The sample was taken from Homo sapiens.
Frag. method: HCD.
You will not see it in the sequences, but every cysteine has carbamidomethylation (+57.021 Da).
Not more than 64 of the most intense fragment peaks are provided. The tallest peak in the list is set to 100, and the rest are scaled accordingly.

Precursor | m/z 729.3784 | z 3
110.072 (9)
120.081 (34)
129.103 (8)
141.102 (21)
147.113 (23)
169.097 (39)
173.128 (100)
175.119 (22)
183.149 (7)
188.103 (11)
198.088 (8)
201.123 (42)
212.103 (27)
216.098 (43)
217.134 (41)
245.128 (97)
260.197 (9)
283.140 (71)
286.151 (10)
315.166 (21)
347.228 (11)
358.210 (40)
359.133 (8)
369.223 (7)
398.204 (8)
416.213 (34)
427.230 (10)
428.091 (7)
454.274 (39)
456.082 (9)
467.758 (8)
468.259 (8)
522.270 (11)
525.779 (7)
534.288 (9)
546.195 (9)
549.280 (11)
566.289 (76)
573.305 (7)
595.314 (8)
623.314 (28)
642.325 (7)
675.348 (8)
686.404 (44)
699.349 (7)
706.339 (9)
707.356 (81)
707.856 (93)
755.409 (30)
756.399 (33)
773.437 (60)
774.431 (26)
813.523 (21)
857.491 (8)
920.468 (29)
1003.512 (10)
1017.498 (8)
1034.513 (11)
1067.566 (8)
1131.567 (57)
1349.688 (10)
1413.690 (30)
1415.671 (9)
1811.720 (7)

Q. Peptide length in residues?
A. A total of 20 residues.

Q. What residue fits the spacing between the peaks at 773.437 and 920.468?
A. The interval measures 147.031 and matches methionine (M) with oxidation, residue mass 147.035.

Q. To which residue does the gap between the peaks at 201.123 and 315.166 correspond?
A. Spacing 114.043 -> asparagine (N), residue mass 114.043.

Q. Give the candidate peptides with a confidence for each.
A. SLNTPFIPANPNM(+15.99)SPLESIK, probability 0.99

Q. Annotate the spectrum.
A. 120.081 (Imm-F); 129.103 (y1-H2O); 141.102 (int(PA-CO)); 147.113 (y1); 169.097 (int(PA)); 173.128 (a2); 188.103 (int(NT-CO)); 198.088 (int(NT-H2O)); 201.123 (b2); 212.103 (int(NP)); 216.098 (int(NT)); 217.134 (int(PF-CO)); 245.128 (int(PF)); 260.197 (y2); 283.140 (int(PAN)); 315.166 (b3); 347.228 (y3); 358.210 (int(PFI)); 398.204 (b4-H2O); 416.213 (b4); 534.288 (y10-CH4SO 2+); 566.289 (y10 2+); 623.314 (y11 2+); 642.325 (b6-H2O); 686.404 (y6); 707.356 (y13 2+); 707.856 (y13 2+ M+1); 755.409 (b7-H2O); 756.399 (b7-NH3); 773.437 (y7); 920.468 (y8); 1017.498 (y9-NH3); 1034.513 (y9); 1067.566 (y10-CH4SO); 1131.567 (y10); 1349.688 (b13-CH4SO); 1413.690 (b13)

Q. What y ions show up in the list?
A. y1, y2, y3, y6, y7, y8, y9, y10, y11 and y13.

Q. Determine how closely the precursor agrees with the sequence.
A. Calc. m/z 729.3769, error +2.0 ppm.

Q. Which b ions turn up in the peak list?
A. b2, b3, b4 and b13.

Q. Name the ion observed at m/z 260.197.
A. m/z 260.197 is due to y2, that is, the last 2 residues (IK), charge 1+.